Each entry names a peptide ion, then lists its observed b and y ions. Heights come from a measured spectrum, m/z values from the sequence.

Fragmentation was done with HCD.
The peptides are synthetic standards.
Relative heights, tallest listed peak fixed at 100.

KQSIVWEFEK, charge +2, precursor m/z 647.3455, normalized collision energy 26
[147.113, 14] (y1)
[257.161, 14] (b2)
[276.155, 10] (y2)
[344.193, 4] (b3)
[423.224, 19] (y3)
[436.237, 1] (b7^2+)
[457.277, 8] (b4)
[552.266, 12] (y4)
[556.345, 12] (b5)
[574.293, 21] (b9^2+)
[583.298, 6] (y9^2+)
[738.346, 32] (y5)
[742.425, 6] (b6)
[837.414, 32] (y6)
[871.467, 15] (b7)
[950.498, 14] (y7)
[1018.536, 10] (b8)
[1037.530, 100] (y8)
[1147.578, 22] (b9)
[1165.589, 69] (y9)

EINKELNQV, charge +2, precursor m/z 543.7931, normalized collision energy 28
[118.086, 43] (y1)
[243.134, 44] (b2)
[485.272, 68] (b4)
[614.314, 27] (b5)
[727.398, 69] (b6)
[841.441, 56] (b7)
[844.452, 100] (y7)
[969.500, 26] (b8)

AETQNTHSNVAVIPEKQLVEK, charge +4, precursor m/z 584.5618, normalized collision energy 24
[147.113, 1] (y1)
[201.087, 33] (b2)
[276.155, 1] (y2)
[302.135, 3] (b3)
[372.734, 1] (y6^2+)
[375.224, 1] (y3)
[391.675, 1] (b7^2+)
[430.193, 1] (b4)
[435.191, 1] (b8^2+)
[485.782, 13] (y8^2+)
[488.308, 1] (y4)
[492.212, 1] (b9^2+)
[541.747, 2] (b10^2+)
[542.324, 2] (y9^2+)
[544.236, 1] (b5)
[564.321, 2] (y15^3+)
[577.265, 2] (b11^2+)
[591.858, 2] (y10^2+)
[598.004, 4] (y16^3+)
[616.366, 1] (y5)
[626.799, 1] (b12^2+)
[627.377, 4] (y11^2+)
[636.018, 11] (y17^3+)
[676.911, 1] (y12^2+)
[678.704, 9] (y18^3+)
[712.387, 100] (y19^3+)
[733.932, 1] (y13^2+)
[755.401, 7] (y20^3+)
[777.448, 2] (y14^2+)
[845.978, 1] (y15^2+)
[873.504, 1] (y7)
[896.502, 1] (y16^2+)
[953.523, 2] (y17^2+)
[970.557, 9] (y8)
[1083.641, 1] (y9)
[1182.709, 1] (y10)
[1252.592, 1] (b12)

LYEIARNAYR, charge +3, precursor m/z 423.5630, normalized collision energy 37
[175.119, 86] (y1)
[277.155, 5] (b2)
[338.182, 8] (y2)
[340.185, 5] (y5^2+)
[375.704, 13] (y6^2+)
[406.197, 4] (b3)
[409.219, 15] (y3)
[432.246, 57] (y7^2+)
[496.767, 94] (y8^2+)
[523.262, 38] (y4)
[578.299, 100] (y9^2+)
[750.401, 3] (y6)

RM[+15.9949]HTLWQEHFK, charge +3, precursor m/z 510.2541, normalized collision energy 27
[147.113, 23] (y1)
[221.105, 15] (b3^2+)
[271.629, 57] (b4^2+)
[294.181, 22] (y2)
[328.171, 31] (b5^2+)
[421.211, 19] (b6^2+)
[431.240, 12] (y3)
[437.714, 24] (y6^2+)
[441.203, 33] (b3)
[485.240, 14] (b7^2+)
[494.256, 4] (y7^2+)
[542.250, 26] (b4)
[544.780, 12] (y8^2+)
[549.761, 13] (b8^2+)
[560.283, 22] (y4)
[618.291, 23] (b9^2+)
[655.334, 40] (b5)
[688.341, 42] (y5)
[691.825, 10] (b10^2+)
[841.414, 7] (b6)
[874.421, 100] (y6)
[969.472, 3] (b7)
[987.505, 17] (y7)
[1098.515, 8] (b8)

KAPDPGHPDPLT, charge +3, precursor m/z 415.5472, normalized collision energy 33
[120.066, 100] (y1)
[200.139, 23] (b2)
[233.150, 1] (y2)
[297.192, 1] (b3)
[352.180, 13] (b7^2+)
[400.706, 2] (b8^2+)
[412.219, 23] (b4)
[458.220, 93] (b9^2+)
[506.746, 16] (b10^2+)
[509.272, 1] (b5)
[563.288, 1] (b11^2+)
[566.293, 4] (b6)
[703.352, 13] (b7)
[800.405, 1] (b8)
[915.432, 6] (b9)

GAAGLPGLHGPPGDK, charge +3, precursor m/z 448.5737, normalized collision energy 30
[129.066, 19] (b2)
[147.113, 8] (y1)
[200.103, 4] (b3)
[257.124, 5] (b4)
[262.140, 2] (y2)
[319.161, 2] (y3)
[354.177, 6] (y7^2+)
[370.208, 2] (b5)
[410.719, 2] (y8^2+)
[416.214, 4] (y4)
[439.230, 8] (y9^2+)
[487.756, 100] (y10^2+)
[513.267, 8] (y5)
[544.298, 6] (y11^2+)
[570.288, 15] (y6)
[572.809, 11] (y12^2+)
[599.304, 3] (b14^2+)
[608.328, 12] (y13^2+)
[707.347, 9] (y7)
[820.431, 1] (y8)
[877.453, 8] (y9)
[974.505, 13] (y10)